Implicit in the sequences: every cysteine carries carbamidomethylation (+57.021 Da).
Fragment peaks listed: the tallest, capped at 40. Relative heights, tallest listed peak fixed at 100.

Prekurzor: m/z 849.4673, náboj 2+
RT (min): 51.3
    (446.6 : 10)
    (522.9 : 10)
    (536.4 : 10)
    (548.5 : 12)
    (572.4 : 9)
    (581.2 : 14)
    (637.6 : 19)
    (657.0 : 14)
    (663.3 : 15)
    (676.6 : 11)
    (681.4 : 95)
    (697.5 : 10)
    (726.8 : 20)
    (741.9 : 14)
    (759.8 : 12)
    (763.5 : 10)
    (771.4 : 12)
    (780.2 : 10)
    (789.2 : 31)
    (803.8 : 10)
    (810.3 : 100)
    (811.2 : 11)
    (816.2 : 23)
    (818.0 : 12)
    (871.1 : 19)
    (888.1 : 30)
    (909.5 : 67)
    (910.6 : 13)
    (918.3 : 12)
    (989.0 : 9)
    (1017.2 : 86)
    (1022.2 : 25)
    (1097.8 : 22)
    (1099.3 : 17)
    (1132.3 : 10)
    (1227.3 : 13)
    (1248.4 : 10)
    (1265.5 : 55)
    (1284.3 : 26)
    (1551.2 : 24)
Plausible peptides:
* M[Dioxidation]GLVDQLVEPLGPGIK (prob. 85%)
* none of these (prob. 15%)
Elemental formula: C75H128N18O24S
Calculated mass: 1696.9070 Da
Mass error: +7.7 ppm
Explained intensity: 61%
Bond coverage: 6 of 15
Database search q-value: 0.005
Organism: Mus musculus
Measured neutral mass: 1696.920 Da
Assigned peaks:
810.3 → y8
681.4 → y7
1017.2 → b9
909.5 → y9
1265.5 → y12
789.2 → b7
888.1 → b8
1284.3 → b12
663.3 → y7-H2O
1227.3 → b11
910.6 → y9 isotope
771.4 → b7-H2O
811.2 → y8 isotope
1248.4 → y12-NH3

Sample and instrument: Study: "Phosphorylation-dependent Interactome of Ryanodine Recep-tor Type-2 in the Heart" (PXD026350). In terms of species, the sample is from Mus musculus. Experimental condition: material: heart ventricle lysate. The digestion used trypsin. The peptide ions were fragmented by CID; the mass spectrometer was LTQ Orbitrap Discovery. The fragment scans are low resolution (about ±0.5 m/z).